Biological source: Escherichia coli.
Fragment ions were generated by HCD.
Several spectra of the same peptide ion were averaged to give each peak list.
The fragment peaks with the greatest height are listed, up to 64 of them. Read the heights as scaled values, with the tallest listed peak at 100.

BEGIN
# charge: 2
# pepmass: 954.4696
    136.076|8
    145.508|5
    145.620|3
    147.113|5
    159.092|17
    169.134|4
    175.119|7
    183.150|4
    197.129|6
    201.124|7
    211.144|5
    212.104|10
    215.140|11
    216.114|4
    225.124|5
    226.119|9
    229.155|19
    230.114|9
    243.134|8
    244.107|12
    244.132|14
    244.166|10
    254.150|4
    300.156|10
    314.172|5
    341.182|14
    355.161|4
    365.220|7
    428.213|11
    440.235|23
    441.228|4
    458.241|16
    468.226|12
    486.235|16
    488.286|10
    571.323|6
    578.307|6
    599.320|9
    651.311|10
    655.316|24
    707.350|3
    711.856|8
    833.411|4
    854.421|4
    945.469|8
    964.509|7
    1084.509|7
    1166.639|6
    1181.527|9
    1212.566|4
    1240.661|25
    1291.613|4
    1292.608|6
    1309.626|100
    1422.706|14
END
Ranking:
#1 ELGWLPQETFESGMRK: secure, 99%
Chemical formula: C85H130N22O26S
Backbone bonds with an ion: 10 of 15
Organism: Escherichia coli
Residues the ladder does not order: E1-L2, E8-T9, S12-R15
Assignments: y1 147.113, y5 578.307, y6 707.350, y7 854.421, y9 1084.509, y10 1212.566, y11 1309.626, y11^2+ 655.316, y12 1422.706, y12^2+ 711.856, y14^2+ 833.411, b2 243.134, b3 300.156, b4 486.235, b5 599.320, y11-18 1291.613, y11-17 1292.608, b2-18 225.124, b4-18 468.226, a2 215.140, a4 458.241, a5 571.323, prec-18^2+ 945.469, internal LP-28 183.150, internal LP 211.144, internal GW-28 216.114, internal PQ 226.119, internal GW 244.107, internal PQE 355.161, imm W 159.092